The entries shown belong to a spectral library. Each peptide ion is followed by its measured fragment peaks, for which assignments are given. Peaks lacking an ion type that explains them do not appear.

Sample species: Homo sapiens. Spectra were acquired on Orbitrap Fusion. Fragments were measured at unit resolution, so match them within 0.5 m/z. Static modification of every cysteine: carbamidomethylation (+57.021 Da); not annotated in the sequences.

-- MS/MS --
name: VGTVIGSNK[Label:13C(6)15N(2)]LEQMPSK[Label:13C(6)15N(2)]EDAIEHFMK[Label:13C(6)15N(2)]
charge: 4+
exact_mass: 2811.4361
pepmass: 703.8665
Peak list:
(157.00 35) "b(2)"
(240.11 83) "b(3)-H2O"
(258.11 53) "b(3)"
(286.14 31) "y(2)"
(339.18 31) "b(4)-H2O"
(433.22 28) "y(3)"
(570.28 27) "y(4)"
(699.24 26) "y(5)"
(724.45 64) "y(12)(2+)"
(781.97 67) "y(20)(3+)"
(819.59 100) "y(21)(3+)"
(883.49 28) "y(7)"
(918.55 24) "y(15)(2+)"
(974.76 27) "y(16)(2+)"
(998.53 25) "y(8)"
(1127.49 26) "y(9)"
(1143.58 56) "y(19)(2+)"
(1172.14 40) "y(20)(2+)"
(1447.61 39) "y(12)"
(1448.63 36) "y(12) 13C"
ID confidence: high, 99%

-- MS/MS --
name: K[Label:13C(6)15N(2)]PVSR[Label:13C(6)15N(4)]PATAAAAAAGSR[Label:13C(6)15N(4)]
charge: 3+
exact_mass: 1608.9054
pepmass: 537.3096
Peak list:
(137.06 39) "y(2)(2+)"
(185.07 9) "y(1)"
(471.14 11) "y(5)"
(542.32 8) "y(6)"
(613.28 10) "y(7)"
(639.38 9) "y(14)(2+)"
(688.95 21) "y(15)(2+)"
(728.57 11) "y(16)-H2O(2+)"
(737.49 100) "y(16)(2+)"
(1024.49 9) "y(12)"
ID confidence: high, 99%

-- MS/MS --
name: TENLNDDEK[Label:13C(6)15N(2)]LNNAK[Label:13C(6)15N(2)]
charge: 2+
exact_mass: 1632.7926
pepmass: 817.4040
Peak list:
(137.11 38) "y(1)-H2O"
(155.10 26) "y(1)"
(203.09 66) "a(2)"
(226.23 31) "y(2)"
(231.07 94) "b(2)"
(340.18 26) "y(3)"
(345.14 100) "b(3)"
(430.23 18) "a(4)"
(437.18 16) "y(4)-NH3"
(454.19 50) "y(4)"
(458.29 21) "b(4)"
(567.33 49) "y(5)"
(568.31 21) "y(5) 13C"
(588.93 27) "y(10)(2+)"
(645.64 23) "y(11)(2+)"
(702.60 49) "y(12)(2+)"
(832.47 26) "y(7)"
(947.47 33) "y(8)"
(948.51 17) "y(8) 13C"
(1045.46 16) "y(9)-NH3"
(1062.52 46) "y(9)"
(1063.49 26) "y(9) 13C"
(1159.54 44) "y(10)-NH3"
(1160.49 27) "y(10)-NH3 13C"
(1176.55 84) "y(10)"
(1177.52 56) "y(10) 13C"
(1289.60 21) "y(11)"
(1290.58 18) "y(11) 13C"
(1403.65 20) "y(12)"
(1404.66 14) "y(12) 13C"
ID confidence: high, 99%